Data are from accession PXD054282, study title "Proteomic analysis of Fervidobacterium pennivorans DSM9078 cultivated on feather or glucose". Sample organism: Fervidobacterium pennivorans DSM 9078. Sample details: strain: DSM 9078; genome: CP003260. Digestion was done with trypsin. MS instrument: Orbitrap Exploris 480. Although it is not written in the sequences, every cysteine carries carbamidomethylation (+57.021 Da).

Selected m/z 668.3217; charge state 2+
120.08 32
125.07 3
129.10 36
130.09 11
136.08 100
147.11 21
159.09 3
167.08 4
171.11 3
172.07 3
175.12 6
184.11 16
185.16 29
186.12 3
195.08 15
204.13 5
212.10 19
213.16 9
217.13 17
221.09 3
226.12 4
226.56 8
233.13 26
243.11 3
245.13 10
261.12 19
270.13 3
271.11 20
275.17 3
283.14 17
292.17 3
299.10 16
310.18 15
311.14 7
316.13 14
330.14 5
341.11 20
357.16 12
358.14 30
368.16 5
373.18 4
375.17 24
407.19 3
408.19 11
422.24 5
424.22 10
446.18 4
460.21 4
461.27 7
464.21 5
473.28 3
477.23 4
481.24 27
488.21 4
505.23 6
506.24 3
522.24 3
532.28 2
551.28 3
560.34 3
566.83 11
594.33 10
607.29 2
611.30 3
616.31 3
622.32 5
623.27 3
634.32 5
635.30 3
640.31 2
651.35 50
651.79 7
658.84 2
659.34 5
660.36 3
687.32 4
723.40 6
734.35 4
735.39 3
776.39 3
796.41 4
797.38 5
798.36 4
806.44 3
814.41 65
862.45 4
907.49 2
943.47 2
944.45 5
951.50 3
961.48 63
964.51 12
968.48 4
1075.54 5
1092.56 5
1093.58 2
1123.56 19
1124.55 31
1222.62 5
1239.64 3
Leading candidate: NPYFYGLGNYK
Assignment confidence: 0.99
Also possible: -
Theoretical neutral mass: 1334.6295 Da
Matched intensity: 65%
Cleavages seen: 10 of 10
Source protein: Carbohydrate ABC transporter membrane protein 1, CUT1 family (Ferpe_0194, H9UA02)
Protein positions: 54-64
Order taken from the database: none
Peaks accounted for: 136.08 is Y immonium, 814.41 is y7, 961.48 is y8, 651.35 is y6, 129.10 is y1-H2O, 120.08 is F immonium, 1124.55 is y9, 358.14 is b3-NH3, 481.24 is y4, 233.13 is internal PY-CO, 375.17 is b3, 147.11 is y1, 261.12 is internal PY, 212.10 is b2, 283.14 is internal YF-CO, 184.11 is a2, 195.08 is b2-NH3, 310.18 is y2, 357.16 is b3-H2O, 408.19 is internal PYF, 130.09 is y1-NH3, 594.33 is y5, 424.22 is y3, 311.14 is internal YF, 634.32 is y6-NH3, 797.38 is y7-NH3, 464.21 is y4-NH3, 944.45 is y8-NH3, 368.16 is internal FYG, 407.19 is y3-NH3, 611.30 is y10^2, 522.24 is b4, 171.11 is internal GL, 172.07 is internal GN, 221.09 is internal YG, 292.17 is y2-H2O